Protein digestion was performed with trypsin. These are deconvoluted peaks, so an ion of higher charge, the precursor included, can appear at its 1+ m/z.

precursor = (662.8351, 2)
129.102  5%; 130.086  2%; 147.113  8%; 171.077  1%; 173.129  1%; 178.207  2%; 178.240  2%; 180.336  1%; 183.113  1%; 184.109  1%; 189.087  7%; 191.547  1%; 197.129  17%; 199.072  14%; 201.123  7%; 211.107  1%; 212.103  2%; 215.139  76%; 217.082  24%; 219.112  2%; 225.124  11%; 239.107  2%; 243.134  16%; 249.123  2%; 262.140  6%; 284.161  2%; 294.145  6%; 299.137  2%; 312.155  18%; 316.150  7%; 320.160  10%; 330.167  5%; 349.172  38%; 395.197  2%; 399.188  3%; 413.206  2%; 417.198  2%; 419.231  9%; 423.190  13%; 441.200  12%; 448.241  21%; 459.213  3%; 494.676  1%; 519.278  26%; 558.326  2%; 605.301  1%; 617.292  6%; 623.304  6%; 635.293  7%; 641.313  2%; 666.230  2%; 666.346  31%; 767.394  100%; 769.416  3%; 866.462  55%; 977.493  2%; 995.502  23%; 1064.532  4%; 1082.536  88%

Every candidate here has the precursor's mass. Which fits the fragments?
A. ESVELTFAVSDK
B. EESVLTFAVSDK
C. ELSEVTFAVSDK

C, i.e. ELSEVTFAVSDK.

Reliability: 99%
Fragment assignments: 129.102 y1-H2O, 130.086 y1-NH3, 147.113 y1, 173.129 internal LS-CO, 183.113 internal LS-H2O, 189.087 internal SE-CO, 199.072 internal SE-H2O, 201.123 internal LS, 215.139 a2, 217.082 internal SE, 219.112 internal FA, 225.124 b2-H2O, 243.134 b2, 249.123 internal TF, 262.140 y2, 312.155 b3-H2O, 316.150 internal SEV, 320.160 internal TFA, 330.167 b3, 349.172 y3, 417.198 internal SEVT, 419.231 internal VTFA, 441.200 b4-H2O, 448.241 y4, 459.213 b4, 519.278 y5, 641.313 b6-H2O, 666.346 y6, 767.394 y7, 866.462 y8, 977.493 y9-H2O, 995.502 y9, 1064.532 y10-H2O, 1082.536 y10